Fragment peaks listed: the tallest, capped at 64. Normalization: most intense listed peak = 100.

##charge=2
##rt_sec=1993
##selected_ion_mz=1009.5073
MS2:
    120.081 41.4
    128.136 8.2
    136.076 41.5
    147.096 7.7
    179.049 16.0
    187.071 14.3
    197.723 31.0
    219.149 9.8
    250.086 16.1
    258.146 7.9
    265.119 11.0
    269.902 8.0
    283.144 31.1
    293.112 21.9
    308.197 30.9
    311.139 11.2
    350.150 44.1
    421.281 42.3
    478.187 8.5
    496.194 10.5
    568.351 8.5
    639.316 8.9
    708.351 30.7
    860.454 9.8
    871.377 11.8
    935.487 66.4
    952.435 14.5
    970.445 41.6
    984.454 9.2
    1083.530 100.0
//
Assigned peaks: immonium F 120.081, immonium Y 136.076, y2-18 187.071, a2 219.149, int YE-28 265.119, int FY-28 283.144, int YE 293.112, int IPP 308.197, int FY 311.139, int IPPL 421.281, int PC[Carbamidomethyl]HT 496.194, int PPLLF 568.351, b11(2+) 639.316, int PC[Carbamidomethyl]HTVI 708.351, b7 871.377, y8 935.487, b8-18 952.435, b8 970.445, b9 1083.530
Shortlist:
#1 VFEPC[Carbamidomethyl]HTVIPPLLFYEG (confidence 0.90)
Molecular formula: C97H140N20O25S; Theoretical neutral mass: 2017.0019 Da; Share of listed intensity explained: 77%; Cleavages seen: 4 of 16; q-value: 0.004; Organism: Homo sapiens; Cleavage: one end was not made by the enzyme; Order not shown by the fragments: V1-T7, L12-G17

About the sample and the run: Species: Homo sapiens. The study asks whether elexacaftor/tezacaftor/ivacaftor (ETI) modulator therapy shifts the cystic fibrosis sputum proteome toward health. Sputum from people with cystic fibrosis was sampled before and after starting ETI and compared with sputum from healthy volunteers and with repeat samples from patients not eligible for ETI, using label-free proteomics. Sample details: material: sputum. The digest was prepared with trypsin. The mass spectrometer was Q Exactive HF.